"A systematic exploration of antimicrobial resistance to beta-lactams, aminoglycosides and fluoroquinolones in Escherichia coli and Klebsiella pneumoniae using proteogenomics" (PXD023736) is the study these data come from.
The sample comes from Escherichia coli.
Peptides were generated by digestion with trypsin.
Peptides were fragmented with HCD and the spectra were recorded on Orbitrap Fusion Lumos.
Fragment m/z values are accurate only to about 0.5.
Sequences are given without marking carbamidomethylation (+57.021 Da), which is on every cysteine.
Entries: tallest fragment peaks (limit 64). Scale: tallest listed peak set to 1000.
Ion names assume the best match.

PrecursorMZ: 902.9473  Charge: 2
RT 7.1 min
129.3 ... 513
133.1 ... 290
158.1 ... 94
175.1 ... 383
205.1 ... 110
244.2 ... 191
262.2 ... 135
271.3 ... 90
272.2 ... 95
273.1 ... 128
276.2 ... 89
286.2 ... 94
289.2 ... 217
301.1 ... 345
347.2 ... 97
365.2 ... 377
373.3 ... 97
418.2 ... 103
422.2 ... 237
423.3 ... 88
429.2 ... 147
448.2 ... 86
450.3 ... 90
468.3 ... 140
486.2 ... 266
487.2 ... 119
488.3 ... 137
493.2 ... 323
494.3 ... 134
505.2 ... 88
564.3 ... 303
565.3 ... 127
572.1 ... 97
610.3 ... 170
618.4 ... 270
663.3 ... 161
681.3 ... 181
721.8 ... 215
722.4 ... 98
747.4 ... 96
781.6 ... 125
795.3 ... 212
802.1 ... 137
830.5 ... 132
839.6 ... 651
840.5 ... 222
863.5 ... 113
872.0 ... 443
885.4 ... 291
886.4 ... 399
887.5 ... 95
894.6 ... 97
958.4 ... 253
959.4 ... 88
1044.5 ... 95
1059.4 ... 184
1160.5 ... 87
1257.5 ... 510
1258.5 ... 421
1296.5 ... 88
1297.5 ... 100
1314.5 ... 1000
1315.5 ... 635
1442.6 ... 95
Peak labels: 262.2 is y2+ | 422.2 is y3+ | 493.2 is y4+ | 564.3 is y5+ | 663.3 is y6+ | 781.6 is y14++ | 244.2 is b2+ | 301.1 is b3+ | 429.2 is b4+ | 129.3 is y1-H2O+ | 273.1 is a3+ | 423.3 is y3+ 13C | 494.3 is y4+ 13C | 565.3 is y5+ 13C
Top candidate: KN[Deamidated]GKTQEQQVVAACDK, fair, 70%